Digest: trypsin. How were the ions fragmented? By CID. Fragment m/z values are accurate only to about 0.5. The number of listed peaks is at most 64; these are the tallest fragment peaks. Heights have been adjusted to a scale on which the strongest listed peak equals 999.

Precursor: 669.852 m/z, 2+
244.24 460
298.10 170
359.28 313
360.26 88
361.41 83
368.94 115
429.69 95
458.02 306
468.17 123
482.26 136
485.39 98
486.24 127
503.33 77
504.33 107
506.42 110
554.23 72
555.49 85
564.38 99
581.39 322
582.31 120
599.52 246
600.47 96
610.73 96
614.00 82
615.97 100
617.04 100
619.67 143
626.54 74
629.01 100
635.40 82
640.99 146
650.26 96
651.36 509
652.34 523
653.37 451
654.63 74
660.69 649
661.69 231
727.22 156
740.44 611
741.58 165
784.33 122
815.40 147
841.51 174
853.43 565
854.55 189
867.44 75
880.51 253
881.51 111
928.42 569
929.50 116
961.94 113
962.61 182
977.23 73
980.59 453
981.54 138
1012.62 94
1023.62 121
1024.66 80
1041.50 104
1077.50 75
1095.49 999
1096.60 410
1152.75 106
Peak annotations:
244.24  y2 +PK
359.28  y3 +D
506.42  y4 +F
740.44  y6 +SF
853.43  y7 +L
1023.62  y9 +GL
1152.75  y10 +E
486.24  b5
599.52  b6 +L
980.59  b9 +SFF
1095.49  b10 +D
635.40  y5-H2O
503.33  y9-H2O++
581.39  b6-H2O
815.40  b8-H2O
962.61  b9-H2O
1077.50  b10-H2O
660.69  parent-H2O++
360.26  y3 isotope
582.31  b6-H2O isotope
600.47  b6 isotope
741.58  y6 isotope
854.55  y7 isotope
981.54  b9 isotope
1024.66  y9 isotope
1096.60  b10 isotope
Shortlist:
* VSEGLLSFFDPK, probability 0.99
Modified residues: none
Formula: C63H95N13O19
Matched intensity: 53%
Cleavages seen: 7 of 11
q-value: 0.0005
Taxon: Butyrivibrio fibrisolvens
Neutral mass: 1337.689 Da
Residues whose order the peaks leave open: V1-S2, G4-L5, S7-F8, P11-K12